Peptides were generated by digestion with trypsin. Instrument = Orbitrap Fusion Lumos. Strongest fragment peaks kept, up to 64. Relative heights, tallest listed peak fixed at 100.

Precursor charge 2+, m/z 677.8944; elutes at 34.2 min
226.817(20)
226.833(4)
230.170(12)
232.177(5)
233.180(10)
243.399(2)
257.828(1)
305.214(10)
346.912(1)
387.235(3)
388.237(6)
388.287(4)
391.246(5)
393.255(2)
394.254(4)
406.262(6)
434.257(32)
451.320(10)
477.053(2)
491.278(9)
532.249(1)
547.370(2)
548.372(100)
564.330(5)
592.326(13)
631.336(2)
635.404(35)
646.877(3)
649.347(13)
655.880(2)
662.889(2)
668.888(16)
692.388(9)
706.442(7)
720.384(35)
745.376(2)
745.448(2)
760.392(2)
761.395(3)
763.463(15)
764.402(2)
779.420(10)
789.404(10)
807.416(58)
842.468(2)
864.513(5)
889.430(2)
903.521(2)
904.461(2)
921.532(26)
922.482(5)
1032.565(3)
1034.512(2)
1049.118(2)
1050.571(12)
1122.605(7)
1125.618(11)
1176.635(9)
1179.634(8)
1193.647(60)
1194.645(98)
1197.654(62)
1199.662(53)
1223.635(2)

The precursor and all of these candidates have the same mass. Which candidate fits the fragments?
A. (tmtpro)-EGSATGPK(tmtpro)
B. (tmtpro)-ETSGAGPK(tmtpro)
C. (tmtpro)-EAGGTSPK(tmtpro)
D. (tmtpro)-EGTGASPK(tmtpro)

It's D: (tmtpro)-EGTGASPK(tmtpro).

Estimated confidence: very strong
Peak annotations: 451.320 y1, 548.372 y2, 635.404 y3, 706.442 y4, 763.463 y5, 864.513 y6, 921.532 y7, 434.257 b1, 491.278 b2, 592.326 b3, 649.347 b4, 720.384 b5, 807.416 b6, 904.461 b7, 745.448 y5-H2O, 903.521 y7-H2O, 631.336 b4-H2O, 789.404 b6-H2O, 406.262 a1, 564.330 a3, 692.388 a5, 779.420 a6, 668.888 parent-H2O++, 305.214 cleaved tag